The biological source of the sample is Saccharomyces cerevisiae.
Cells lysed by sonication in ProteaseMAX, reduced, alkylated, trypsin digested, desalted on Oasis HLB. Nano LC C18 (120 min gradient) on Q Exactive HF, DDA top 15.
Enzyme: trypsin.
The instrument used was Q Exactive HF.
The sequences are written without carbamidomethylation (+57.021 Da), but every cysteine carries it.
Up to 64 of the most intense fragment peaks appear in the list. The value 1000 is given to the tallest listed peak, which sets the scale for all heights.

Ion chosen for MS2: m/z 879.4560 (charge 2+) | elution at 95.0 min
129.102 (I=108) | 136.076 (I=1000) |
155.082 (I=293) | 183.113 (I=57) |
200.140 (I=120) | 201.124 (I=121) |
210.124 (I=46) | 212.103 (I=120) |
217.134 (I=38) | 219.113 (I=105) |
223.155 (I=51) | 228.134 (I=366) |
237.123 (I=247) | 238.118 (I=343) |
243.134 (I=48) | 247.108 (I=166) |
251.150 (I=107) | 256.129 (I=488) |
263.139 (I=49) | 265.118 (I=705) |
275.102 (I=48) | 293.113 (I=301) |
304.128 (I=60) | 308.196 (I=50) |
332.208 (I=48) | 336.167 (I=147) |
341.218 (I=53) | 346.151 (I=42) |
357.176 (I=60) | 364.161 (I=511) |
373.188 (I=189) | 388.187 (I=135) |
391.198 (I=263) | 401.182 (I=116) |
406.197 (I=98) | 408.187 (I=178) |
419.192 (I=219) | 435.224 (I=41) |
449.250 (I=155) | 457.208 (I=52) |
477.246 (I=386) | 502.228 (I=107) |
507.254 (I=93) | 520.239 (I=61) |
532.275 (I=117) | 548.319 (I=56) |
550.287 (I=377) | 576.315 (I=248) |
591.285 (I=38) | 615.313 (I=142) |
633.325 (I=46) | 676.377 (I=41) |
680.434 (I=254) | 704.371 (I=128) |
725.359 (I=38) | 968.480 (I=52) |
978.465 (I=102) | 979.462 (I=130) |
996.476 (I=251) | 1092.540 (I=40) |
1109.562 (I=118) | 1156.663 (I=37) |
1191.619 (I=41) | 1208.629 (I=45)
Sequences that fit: {"EYLNLPEHIVPGTYI": "99%"}
Elemental formula: C83H124N18O24
Error: -3.5 ppm
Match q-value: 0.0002
Measured neutral mass: 1756.897 Da
Cleavage: one end was not made by the enzyme
Residues the ladder does not order: E1-Y2, P6-H8, P11-I15
Annotated peaks: 136.08 [imm. Y]; 265.12 [a2]; 364.16 [int. PEH]; 256.13 [int. PGT]; 477.25 [int. LPEH]; 550.29 [y5]; 238.12 [int. PGT-H2O]; 293.11 [b2]; 391.20 [int. YLN]; 996.48 [b8]; 576.32 [int. PEHIV]; 419.19 [int. PGTY]; 615.31 [b5-H2O]; 388.19 [b3-H2O]; 1109.56 [b9]; 532.28 [y5-H2O]; 502.23 [b4-H2O]; 978.47 [b8-H2O]; 406.20 [b3]; 520.24 [b4]; 341.22 [int. LNL]; 968.48 [a8]; 275.10 [b2-H2O]; 633.33 [b5]; 1208.63 [b10]; 346.15 [int. PEH-H2O]; 435.22 [y4-H2O]; 1092.54 [b9-NH3]